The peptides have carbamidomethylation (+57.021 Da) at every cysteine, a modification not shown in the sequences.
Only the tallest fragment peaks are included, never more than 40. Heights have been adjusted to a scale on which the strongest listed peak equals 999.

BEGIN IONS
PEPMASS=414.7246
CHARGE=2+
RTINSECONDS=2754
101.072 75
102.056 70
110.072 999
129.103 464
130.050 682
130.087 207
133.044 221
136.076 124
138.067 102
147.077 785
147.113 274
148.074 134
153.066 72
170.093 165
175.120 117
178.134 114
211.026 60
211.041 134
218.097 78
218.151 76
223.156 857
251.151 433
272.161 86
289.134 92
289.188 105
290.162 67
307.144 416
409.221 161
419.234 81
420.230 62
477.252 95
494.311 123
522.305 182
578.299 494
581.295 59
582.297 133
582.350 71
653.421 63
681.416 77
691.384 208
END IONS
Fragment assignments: 147.11 y1 +K; 307.14 y2 +C; 420.23 y3 +L; 477.25 y4 +G; 578.30 y5 +T; 691.38 y6 +I; 251.15 b2 +HI; 409.22 b4 +TG; 522.31 b5 +L; 129.10 y1-H2O; 130.09 y1-NH3; 289.13 y2-H2O; 223.16 a2; 494.31 a5; 272.16 internal-ITG; 110.07 imm. H; 133.04 imm. C(cam)
Interpretation: HITGLCK, 99%
Monoisotopic mass: 827.4324 Da; Intensity explained: 61%; Backbone bonds with an ion: 6 of 6; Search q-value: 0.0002; Source protein: GEO10172p1 (mRpS18C, Q9VA81); Position in protein: 88-94; Species: Drosophila melanogaster

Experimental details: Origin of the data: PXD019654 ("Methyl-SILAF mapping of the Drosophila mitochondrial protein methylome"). The material is from Drosophila melanogaster. The study maps mitochondrial protein methylation in Drosophila larvae using stable isotope labelling of amino acids in flies (methyl-SILAF) on holidic food. These runs appear to test whether folate species contribute methyl groups to proteins: larvae were fed heavy-labelled serine and total lysates were compared with a background run. The enzyme used for digestion was trypsin. Fragmentation method: HCD.